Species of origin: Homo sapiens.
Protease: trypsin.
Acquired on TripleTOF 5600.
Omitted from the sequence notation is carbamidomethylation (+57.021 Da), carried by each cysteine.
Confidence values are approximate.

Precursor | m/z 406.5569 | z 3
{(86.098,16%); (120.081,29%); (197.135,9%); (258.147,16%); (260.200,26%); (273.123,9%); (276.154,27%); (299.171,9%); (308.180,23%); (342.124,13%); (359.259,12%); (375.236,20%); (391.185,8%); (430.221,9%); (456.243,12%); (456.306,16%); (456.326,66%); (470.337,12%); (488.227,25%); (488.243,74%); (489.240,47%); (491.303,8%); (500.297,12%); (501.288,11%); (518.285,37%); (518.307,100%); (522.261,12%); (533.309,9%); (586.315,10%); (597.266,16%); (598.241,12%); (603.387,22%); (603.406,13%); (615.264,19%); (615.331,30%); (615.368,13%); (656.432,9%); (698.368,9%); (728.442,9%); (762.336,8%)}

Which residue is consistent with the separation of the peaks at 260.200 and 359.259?
Peak-to-peak difference 99.059; matches valine (V), residue mass 99.068.

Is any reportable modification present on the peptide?
No modifications to list.

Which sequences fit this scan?
SANVNEFPVLK - 99%

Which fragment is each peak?
260.200,y2
359.259,y3
456.326,y4
603.387,y5
273.123,b3
615.264,b6
762.336,b7
597.266,b6-H2O
598.241,b6-NH3
86.098,imm. L/I
120.081,imm. F

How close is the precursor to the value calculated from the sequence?
By calculation the m/z is 406.5557, which means an error of +3.0 ppm.

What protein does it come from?
Exportin-2 (CSE1L, P55060), residues 471 to 481.